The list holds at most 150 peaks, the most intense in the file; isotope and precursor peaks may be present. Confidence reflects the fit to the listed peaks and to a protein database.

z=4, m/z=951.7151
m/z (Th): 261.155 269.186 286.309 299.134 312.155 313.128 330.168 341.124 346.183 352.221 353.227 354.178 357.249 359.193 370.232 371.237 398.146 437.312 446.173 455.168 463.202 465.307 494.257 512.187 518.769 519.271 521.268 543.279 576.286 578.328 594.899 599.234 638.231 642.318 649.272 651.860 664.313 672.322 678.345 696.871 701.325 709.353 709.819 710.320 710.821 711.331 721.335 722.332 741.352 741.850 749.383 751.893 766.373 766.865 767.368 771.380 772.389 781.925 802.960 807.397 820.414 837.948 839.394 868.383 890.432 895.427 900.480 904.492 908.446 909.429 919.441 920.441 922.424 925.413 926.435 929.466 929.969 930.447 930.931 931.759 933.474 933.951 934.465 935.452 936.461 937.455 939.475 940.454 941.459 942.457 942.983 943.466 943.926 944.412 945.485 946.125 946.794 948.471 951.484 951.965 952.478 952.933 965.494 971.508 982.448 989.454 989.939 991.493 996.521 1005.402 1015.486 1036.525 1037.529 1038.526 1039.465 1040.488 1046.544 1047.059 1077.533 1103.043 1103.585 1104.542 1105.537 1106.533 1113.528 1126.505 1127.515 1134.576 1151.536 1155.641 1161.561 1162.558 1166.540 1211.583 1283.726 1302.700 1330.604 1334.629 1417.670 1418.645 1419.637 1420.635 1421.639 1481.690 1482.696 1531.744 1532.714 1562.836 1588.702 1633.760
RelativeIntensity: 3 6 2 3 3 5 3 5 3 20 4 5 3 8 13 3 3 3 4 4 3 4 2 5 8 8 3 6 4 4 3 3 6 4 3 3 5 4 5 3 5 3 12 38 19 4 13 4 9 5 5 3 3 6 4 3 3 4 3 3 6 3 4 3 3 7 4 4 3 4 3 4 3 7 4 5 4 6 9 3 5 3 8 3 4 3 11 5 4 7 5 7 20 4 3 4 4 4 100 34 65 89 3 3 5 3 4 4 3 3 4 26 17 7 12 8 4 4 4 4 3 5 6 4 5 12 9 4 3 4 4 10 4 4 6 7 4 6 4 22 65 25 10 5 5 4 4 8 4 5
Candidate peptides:
  LVLNKNPVNYFAEVEQMAFDPSNM(+15.99)PPGIEPSPDK	90%
Monoisotopic mass: 3802.8222 Da; Mass error: +2.4 ppm; Explained intensity: 13%; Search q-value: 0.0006; Observed mass: 3802.831 Da; Stretches of unproven order: L1-Y10, A12-E13, V14-F19, P21-M24, P26-I28, P30-S31, P32-K34
Interpreted peaks:
m/z 359.193: y3
m/z 518.769: y10++
m/z 519.271: y10++ M+1
m/z 543.279: y5
m/z 578.328: b10++
m/z 651.860: b11++
m/z 672.322: y6
m/z 709.353: y14-CH4SO++
m/z 741.352: y14++
m/z 741.850: y14++ M+1
m/z 751.893: b13++
m/z 939.475: y9
m/z 1036.525: y10
m/z 1037.529: y10 M+1
m/z 1038.526: y10 M+2
m/z 1104.542: b19++
m/z 1151.536: y21++
m/z 1155.641: b10
m/z 1166.540: y11-NH3
m/z 1302.700: b11
m/z 1481.690: y14
m/z 1482.696: y14 M+1
m/z 1532.714: y15-CH4SO

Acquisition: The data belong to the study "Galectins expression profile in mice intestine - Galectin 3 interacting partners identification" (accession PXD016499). Sample organism: Mus musculus. Conditions of this sample: strain: C57BL/6; material: jejunum enterocytes. The protease here was trypsin. The peptide ions were fragmented by HCD.